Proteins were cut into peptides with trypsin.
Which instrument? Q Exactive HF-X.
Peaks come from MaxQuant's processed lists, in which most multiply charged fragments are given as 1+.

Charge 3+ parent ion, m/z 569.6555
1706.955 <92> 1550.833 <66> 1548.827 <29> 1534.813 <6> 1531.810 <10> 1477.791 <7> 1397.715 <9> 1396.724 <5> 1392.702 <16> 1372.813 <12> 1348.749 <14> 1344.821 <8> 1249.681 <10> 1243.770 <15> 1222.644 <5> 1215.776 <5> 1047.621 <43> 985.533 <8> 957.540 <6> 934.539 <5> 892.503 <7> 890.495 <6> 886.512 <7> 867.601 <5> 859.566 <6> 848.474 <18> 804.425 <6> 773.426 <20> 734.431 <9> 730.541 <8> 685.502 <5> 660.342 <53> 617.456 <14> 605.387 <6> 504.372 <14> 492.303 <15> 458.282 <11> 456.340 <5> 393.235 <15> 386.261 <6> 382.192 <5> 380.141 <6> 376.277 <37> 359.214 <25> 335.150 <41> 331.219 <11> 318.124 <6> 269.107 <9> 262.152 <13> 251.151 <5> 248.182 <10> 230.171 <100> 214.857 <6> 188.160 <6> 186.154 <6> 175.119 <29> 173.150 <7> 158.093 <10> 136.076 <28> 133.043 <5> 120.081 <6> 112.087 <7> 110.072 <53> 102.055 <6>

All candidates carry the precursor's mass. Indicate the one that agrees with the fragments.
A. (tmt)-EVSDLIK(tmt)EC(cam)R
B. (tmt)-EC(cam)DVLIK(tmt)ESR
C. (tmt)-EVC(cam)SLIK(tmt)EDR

A
For the b and y ions, the match counts are 13 for A, 4 for B and 5 for C.

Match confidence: secure
Marked peaks: immonium E (102.055), immonium R-NH3 (112.087), immonium C(cam) (133.043), y1-NH3 (158.093), y1 (175.119), whole tag (230.171), y2-NH3 (318.124), a1 (331.219), y2 (335.150), b1 (359.214), b2 (458.282), b4 (660.342), b5 (773.426), y4-NH3 (804.425), b6 (886.512), y5 (934.539), y6 (1047.621), a7 (1215.776), b7 (1243.770), y8 (1249.681), a8 (1344.821), y9 (1348.749), b8 (1372.813), parent (1706.955)